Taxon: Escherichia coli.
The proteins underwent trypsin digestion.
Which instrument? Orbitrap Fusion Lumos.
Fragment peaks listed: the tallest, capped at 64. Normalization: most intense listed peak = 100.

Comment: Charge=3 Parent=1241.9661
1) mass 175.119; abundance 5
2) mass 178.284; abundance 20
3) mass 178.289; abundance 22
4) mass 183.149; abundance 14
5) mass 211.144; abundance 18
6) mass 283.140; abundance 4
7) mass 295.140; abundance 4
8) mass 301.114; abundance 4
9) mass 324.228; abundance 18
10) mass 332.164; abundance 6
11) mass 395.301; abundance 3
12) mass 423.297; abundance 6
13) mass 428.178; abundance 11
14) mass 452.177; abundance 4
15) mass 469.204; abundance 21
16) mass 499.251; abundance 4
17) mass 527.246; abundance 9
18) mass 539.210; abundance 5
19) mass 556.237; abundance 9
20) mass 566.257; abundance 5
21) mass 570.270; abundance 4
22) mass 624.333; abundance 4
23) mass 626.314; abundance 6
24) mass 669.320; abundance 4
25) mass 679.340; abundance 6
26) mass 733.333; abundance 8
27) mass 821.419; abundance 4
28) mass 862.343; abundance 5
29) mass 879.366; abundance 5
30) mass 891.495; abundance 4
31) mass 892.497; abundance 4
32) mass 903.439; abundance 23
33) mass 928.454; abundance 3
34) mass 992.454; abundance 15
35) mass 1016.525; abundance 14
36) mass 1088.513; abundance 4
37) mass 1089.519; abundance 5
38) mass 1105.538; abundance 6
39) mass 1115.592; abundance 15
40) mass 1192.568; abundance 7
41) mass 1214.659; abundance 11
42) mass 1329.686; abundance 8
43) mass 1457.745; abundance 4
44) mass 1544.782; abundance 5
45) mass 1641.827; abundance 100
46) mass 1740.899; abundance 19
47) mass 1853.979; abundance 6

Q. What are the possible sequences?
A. ALM(+15.99)MSTNNILSPANGEPIIVPSQDVVLGLYYMTR
Estimated confidence: 95%
Other contenders: none

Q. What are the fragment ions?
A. 175.12: y(1), 570.27: y(4), 733.33: y(5), 903.44: y(7), 1016.53: y(8), 1115.59: y(9), 1214.66: y(10), 1329.69: y(11), 1457.75: y(12), 1544.78: y(13), 1641.83: y(14), 821.42: y(14)(2+), 1740.90: y(15), 1853.98: y(16), 332.16: b(3), 879.37: b(8), 992.45: b(9), 1105.54: b(10), 1192.57: b(11), 862.34: b(8)-17, 928.45: b(9)-64, 1088.51: b(10)-17, 183.15: internal PI-28, 211.14: internal PI, 283.14: internal PAN, 301.11: internal NGE, 324.23: internal PII, 423.30: internal PIIV, 428.18: internal PSQD, 469.20: internal PANGE, 527.25: internal PSQDV, 566.26: internal PANGEP, 626.31: internal PSQDVV, 1089.52: b(10)-17+i

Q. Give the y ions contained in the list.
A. y1, y4, y5, y7, y8, y9, y10, y11, y12, y13, y14, y15 and y16.

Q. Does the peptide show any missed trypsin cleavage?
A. No site was missed.

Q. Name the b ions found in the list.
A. b3, b8, b9, b10 and b11.

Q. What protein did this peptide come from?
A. DNA-directed RNA polymerase subunit beta' (rpoC, P0A8T8), residues 482 to 515.